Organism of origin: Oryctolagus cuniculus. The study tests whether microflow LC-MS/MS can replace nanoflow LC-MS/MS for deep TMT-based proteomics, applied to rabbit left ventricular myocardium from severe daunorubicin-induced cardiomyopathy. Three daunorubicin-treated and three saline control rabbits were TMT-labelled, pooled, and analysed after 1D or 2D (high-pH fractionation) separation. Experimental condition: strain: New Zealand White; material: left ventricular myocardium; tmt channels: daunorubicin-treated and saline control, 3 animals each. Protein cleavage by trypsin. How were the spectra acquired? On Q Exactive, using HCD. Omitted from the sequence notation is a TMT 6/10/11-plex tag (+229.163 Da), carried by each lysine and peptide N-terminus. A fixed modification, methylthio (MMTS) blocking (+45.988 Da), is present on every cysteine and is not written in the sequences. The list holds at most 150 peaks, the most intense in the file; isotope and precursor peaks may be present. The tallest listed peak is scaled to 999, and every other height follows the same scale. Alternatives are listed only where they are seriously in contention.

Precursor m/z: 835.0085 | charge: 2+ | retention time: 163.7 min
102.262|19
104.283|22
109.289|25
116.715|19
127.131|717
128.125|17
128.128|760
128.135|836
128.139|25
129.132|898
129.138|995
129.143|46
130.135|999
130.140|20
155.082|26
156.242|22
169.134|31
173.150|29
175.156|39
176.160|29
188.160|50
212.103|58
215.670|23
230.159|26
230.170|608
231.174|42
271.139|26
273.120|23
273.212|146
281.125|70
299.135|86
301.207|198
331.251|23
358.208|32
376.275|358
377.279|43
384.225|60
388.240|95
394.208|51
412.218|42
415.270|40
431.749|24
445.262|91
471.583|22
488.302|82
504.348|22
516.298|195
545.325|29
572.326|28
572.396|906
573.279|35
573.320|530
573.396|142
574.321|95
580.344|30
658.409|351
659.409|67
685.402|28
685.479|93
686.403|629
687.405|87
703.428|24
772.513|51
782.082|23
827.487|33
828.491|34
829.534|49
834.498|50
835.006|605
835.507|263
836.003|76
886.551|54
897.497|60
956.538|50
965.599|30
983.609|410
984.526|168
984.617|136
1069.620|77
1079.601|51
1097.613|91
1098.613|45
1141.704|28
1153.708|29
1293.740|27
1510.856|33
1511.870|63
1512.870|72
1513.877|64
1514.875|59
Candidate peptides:
1. ASGAGLPGGSLPVK [almost certain, 99%]
Modifications: only the fixed ones
Calculated monoisotopic mass: 1667.9976 Da
Bond coverage: 12 of 13
From protein: LIM domain binding 3 (LDB3, A0A5F9C9Q0)
Protein positions: 206-219
Taxon: Oryctolagus cuniculus
Precursor neutral mass: 1668.002 Da
Order taken from the database: P12-V13
Annotation: 376.28: y(1); 572.40: y(3); 685.48: y(4); 772.51: y(5); 829.53: y(6); 886.55: y(7); 983.61: y(8); 1153.71: y(10); 301.21: b(1); 388.24: b(2); 445.26: b(3); 516.30: b(4); 573.32: b(5); 686.40: b(6); 897.50: b(9); 984.53: b(10); 1097.61: b(11); 1293.74: b(13); 965.60: y(8)-H2O; 1079.60: b(11)-H2O; 273.21: a(1); 488.30: a(4); 545.33: a(5); 658.41: a(6); 956.54: a(10); 1069.62: a(11); 835.01: precursor++; 155.08: internal-PG; 212.10: internal-PGG; 273.12: internal-SGAG; 299.14: internal-PGGS; 412.22: internal-PGGSL; 230.17: intact tag; 127.13: reporter ion; 128.13: reporter ion; 128.13: reporter ion; 128.14: reporter ion; 128.14: reporter ion; 129.13: reporter ion; 129.14: reporter ion; 129.14: reporter ion; 130.14: reporter ion; 130.14: reporter ion; 231.17: intact tag M+1; 377.28: y(1) M+1; 573.40: y(3) M+1; 574.32: b(5) M+1; 659.41: a(6) M+1; 687.41: b(6) M+1; 835.51: precursor++ M+1; 836.00: precursor++ M+2; 984.62: y(8) M+1; 1098.61: b(11) M+1